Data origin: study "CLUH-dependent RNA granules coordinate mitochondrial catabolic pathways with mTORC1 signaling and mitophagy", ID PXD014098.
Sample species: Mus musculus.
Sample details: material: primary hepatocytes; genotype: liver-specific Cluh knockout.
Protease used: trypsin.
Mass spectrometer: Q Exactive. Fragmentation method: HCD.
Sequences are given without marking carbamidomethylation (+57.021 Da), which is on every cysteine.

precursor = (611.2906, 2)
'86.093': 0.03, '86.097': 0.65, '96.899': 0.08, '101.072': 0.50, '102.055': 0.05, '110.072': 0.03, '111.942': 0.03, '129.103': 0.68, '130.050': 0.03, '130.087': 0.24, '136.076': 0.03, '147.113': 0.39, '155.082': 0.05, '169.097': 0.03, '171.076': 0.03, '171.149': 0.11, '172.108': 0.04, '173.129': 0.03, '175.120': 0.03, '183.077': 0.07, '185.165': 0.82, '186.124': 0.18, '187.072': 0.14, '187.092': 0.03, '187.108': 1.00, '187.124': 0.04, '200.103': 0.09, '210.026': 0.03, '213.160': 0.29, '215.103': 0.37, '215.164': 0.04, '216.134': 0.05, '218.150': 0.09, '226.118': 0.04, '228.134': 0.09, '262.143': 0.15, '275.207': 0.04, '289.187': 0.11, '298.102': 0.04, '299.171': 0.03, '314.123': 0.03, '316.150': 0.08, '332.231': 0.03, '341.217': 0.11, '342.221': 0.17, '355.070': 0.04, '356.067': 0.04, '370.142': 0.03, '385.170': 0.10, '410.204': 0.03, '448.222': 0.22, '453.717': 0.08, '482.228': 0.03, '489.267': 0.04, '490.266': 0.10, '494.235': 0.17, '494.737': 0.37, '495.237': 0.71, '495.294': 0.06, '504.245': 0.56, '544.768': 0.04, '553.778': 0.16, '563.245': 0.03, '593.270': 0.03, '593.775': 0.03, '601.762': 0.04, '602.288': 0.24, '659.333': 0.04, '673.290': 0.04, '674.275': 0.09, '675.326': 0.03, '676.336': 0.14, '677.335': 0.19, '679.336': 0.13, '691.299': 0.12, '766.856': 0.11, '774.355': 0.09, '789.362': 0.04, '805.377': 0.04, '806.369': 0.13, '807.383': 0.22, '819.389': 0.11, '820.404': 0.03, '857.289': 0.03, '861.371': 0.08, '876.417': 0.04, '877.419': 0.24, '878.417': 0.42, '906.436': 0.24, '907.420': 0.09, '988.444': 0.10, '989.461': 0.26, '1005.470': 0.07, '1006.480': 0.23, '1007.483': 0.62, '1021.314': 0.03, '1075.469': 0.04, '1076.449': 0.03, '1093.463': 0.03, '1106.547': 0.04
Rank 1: DVTSKQDWDK (confidence 0.99)
Error: -0.6 ppm; Share of listed intensity explained: 51%; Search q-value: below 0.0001; Residues whose order the peaks leave open: none
Assignments: [(101.072, "immonium Q"), (129.103, "y1-H2O"), (130.087, "y1-NH3"), (147.113, "y1"), (187.108, "a2"), (215.103, "b2"), (216.134, "internal SK"), (262.143, "y2"), (316.150, "b3"), (385.170, "b4-H2O"), (410.204, "y6++"), (448.222, "y3"), (453.717, "y7++"), (495.237, "y8-H2O++"), (504.245, "y8++"), (544.768, "y9-H2O++"), (553.778, "y9++"), (563.245, "y4"), (602.288, "prec-H2O++"), (659.333, "b6"), (673.290, "y5-H2O"), (674.275, "y5-NH3"), (691.299, "y5"), (774.355, "b7"), (819.389, "y6"), (906.436, "y7"), (989.461, "y8-H2O"), (1007.483, "y8"), (1075.469, "b9"), (1106.547, "y9")]